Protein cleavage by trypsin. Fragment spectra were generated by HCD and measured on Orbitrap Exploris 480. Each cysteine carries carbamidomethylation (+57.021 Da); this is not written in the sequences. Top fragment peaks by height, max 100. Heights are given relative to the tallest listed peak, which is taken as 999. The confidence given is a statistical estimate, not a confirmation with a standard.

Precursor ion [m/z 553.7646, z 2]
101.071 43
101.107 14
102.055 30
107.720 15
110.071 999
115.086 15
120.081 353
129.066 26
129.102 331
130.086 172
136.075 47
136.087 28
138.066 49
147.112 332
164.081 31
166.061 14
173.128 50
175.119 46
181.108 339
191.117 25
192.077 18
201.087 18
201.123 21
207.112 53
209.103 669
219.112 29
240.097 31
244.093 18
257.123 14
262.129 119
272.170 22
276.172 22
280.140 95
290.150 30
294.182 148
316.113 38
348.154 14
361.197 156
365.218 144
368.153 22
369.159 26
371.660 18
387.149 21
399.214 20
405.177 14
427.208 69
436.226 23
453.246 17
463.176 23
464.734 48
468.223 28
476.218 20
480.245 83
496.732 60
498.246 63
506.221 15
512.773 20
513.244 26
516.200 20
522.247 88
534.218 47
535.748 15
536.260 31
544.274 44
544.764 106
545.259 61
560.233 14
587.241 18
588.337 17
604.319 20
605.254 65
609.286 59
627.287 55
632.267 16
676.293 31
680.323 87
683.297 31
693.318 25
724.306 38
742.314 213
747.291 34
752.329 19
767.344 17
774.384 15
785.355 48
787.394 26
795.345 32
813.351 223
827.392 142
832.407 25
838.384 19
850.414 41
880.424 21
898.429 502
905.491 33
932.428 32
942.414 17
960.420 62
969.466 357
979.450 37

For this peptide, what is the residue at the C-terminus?
Lysine, i.e. K.

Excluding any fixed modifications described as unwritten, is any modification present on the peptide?
Modifications to report: none.

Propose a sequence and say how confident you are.
HAAFAEDAFK
Confidence: 99%

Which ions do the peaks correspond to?
101.107 (Imm-K), 102.055 (Imm-E), 110.071 (Imm-H), 120.081 (Imm-F), 129.102 (y1-H2O), 130.086 (y1-NH3), 147.112 (y1), 181.108 (a2), 191.117 (internal AF-CO), 201.087 (internal AE), 209.103 (b2), 219.112 (internal AF), 262.129 (b3-H2O), 276.172 (y2-H2O), 280.140 (b3), 290.150 (internal AAF), 294.182 (y2), 316.113 (internal AED), 348.154 (internal FAE), 365.218 (y3), 371.660 (b7++), 387.149 (internal AEDA), 399.214 (a4), 427.208 (b4), 480.245 (y4), 498.246 (b5), 544.764 (precursor-H2O++), 609.286 (y5), 627.287 (b6), 680.323 (y6), 724.306 (b7-H2O), 742.314 (b7), 785.355 (a8), 795.345 (b8-H2O), 813.351 (b8), 827.392 (y7), 880.424 (y8-H2O), 898.429 (y8), 932.428 (a9), 942.414 (b9-H2O), 960.420 (b9), 969.466 (y9)

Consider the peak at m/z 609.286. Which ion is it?
For m/z 609.286, the assignment is y5: the last 5 residues (EDAFK), charge 1+.

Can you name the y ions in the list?
y1, y2, y3, y4, y5, y6, y7, y8 and y9.

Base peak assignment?
Ion: Imm-H. m/z: 110.071. Corresponds to the immonium ion of histidine.

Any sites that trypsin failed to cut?
No.